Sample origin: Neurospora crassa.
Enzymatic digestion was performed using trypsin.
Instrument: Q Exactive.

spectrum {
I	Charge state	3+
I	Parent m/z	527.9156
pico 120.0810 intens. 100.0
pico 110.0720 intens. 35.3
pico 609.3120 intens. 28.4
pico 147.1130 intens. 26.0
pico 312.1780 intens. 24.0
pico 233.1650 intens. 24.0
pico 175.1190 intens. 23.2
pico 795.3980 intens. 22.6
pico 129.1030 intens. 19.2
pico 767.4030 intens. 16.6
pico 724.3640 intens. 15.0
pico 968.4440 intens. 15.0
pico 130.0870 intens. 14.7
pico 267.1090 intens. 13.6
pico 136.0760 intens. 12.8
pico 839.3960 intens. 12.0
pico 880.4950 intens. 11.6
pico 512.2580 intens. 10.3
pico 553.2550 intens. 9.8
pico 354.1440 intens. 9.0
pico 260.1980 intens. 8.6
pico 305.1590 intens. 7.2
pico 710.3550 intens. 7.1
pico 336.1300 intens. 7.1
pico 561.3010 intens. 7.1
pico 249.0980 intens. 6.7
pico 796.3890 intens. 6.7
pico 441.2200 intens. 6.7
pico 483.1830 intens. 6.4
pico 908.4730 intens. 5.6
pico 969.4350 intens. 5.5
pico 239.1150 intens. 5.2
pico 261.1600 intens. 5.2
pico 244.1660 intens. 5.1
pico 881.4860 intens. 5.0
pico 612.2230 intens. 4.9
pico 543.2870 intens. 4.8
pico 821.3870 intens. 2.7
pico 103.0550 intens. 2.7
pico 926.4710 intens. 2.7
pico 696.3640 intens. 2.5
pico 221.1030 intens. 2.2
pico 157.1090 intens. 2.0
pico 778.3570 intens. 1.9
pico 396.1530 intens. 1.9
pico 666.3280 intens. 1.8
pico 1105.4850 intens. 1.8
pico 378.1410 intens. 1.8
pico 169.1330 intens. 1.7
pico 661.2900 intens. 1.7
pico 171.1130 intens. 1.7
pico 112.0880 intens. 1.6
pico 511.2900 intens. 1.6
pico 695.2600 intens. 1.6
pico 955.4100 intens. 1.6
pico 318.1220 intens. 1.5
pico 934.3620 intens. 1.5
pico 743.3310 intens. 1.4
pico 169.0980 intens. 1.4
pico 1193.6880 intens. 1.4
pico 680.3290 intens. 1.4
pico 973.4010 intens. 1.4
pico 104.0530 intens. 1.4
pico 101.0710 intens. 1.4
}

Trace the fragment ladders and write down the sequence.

Neutral mass 1580.725 Da (precursor m/z 527.9156, 3+).

From a start of water plus a proton (19.018), the y ions read from the C-terminal end:
y1 175.1190: +156.1012 = R
y2 312.1780: +137.0590 = H
y3 441.2200: +129.0420 = E
y4 512.2580: +71.0380 = A
y5 609.3120: +97.0540 = P
y6 710.3550: +101.0430 = T
y7 839.3960: +129.0410 = E
y8 968.4440: +129.0480 = E
End of the y ladder to MH+: 613.29 = a gap that this step does not resolve

b ladder, read from the N-terminal end, beginning with a proton (1.007):
b2 261.1600: +260.1527 = a mass that would fit F + L/I
b? 743.3310: +482.1710 = a gap that this step does not resolve

b 261.1600 plus y 968.4440 differs from the neutral mass plus two protons by 353.14 = a gap that this step does not resolve

Result: [gap 260.1527][gap 353.14]EETPAEHR, incomplete where a mass is shown.

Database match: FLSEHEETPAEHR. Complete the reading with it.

Gap 260.1527 -> FL (260.152)
Gap 353.14 -> SEH (353.134)
Peptide mass: 1580.722 Da (calculated).

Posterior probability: 0.99
Explained peaks:
m/z 175.1190: y1
m/z 312.1780: y2
m/z 441.2200: y3
m/z 512.2580: y4
m/z 609.3120: y5
m/z 305.1590: y5++
m/z 710.3550: y6
m/z 839.3960: y7
m/z 968.4440: y8
m/z 553.2550: y9++
m/z 661.2900: y11++
m/z 261.1600: b2
m/z 743.3310: b6
m/z 157.1090: y1-H2O
m/z 821.3870: y7-H2O
m/z 955.4100: b8-H2O
m/z 233.1650: a2
m/z 169.0980: int. PA
m/z 239.1150: int. EH-CO
m/z 249.0980: int. EH-H2O
m/z 267.1090: int. EH
m/z 336.1300: int. SEH-H2O
m/z 354.1440: int. SEH
m/z 378.1410: int. EHE-H2O
m/z 396.1530: int. EHE
m/z 483.1830: int. SEHE
m/z 110.0720: H immonium
m/z 112.0880: R-NH3 immonium
m/z 120.0810: F immonium